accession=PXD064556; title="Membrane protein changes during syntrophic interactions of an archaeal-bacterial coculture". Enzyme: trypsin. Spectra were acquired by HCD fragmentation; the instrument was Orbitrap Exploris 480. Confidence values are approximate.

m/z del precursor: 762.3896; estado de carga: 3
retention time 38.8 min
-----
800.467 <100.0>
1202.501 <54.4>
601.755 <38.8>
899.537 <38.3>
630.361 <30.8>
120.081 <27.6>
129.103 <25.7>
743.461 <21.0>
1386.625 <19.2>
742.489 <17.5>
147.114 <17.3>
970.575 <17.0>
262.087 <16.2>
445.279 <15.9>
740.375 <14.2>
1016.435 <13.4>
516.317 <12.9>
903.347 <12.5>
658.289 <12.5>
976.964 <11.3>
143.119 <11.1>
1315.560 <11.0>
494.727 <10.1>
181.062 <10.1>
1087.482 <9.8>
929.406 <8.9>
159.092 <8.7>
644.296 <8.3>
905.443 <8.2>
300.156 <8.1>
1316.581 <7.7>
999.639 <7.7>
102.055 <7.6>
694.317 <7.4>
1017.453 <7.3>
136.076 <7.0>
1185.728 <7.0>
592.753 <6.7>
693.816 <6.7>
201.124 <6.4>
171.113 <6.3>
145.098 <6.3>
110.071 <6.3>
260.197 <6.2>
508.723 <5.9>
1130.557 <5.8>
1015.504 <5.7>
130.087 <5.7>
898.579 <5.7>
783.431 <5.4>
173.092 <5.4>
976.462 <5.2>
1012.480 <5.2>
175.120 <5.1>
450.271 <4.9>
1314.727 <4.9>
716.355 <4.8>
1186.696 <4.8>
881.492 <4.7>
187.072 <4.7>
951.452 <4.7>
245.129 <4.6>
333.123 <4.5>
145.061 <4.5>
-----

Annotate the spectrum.
* 147.114 = y1 +K
* 260.197 = y2 +I
* 445.279 = y4 +GQ
* 516.317 = y5 +A
* 630.361 = y6 +N
* 800.467 = y8 +GL
* 899.537 = y9 +V
* 450.271 = y9^2
* 970.575 = y10 +A
* 145.061 = b2 +SG
* 903.347 = b8
* 1016.435 = b9 +I
* 508.723 = b9^2
* 1087.482 = b10 +A
* 1202.501 = b11 +D
* 601.755 = b11^2
* 658.289 = b12^2 +L
* 1386.625 = b13 +A
* 693.816 = b13^2
* 129.103 = y1-H2O
* 130.087 = y1-NH3
* 783.431 = y8-NH3
* 592.753 = b11-H2O^2
* 143.119 = internal AV-CO
* 171.113 = internal AV
* 187.072 = internal GE
* 300.156 = internal IAD
* 102.055 = imm(E)
* 110.071 = imm(H)
* 120.081 = imm(F)
* 694.317 = b13^2 iso1

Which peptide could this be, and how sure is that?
{"SGETEDHFIADLAVGLNAGQIK": 0.99}

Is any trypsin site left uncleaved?
Zero missed sites.

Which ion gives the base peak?
m/z: 800.467 | Ion: y8 | Description: the last 8 residues (GLNAGQIK), charge 1+

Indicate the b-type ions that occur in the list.
b2, b8, b9, b10, b11, b12 and b13.

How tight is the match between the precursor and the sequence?
We calculate m/z 762.3851, so the error is +5.9 ppm.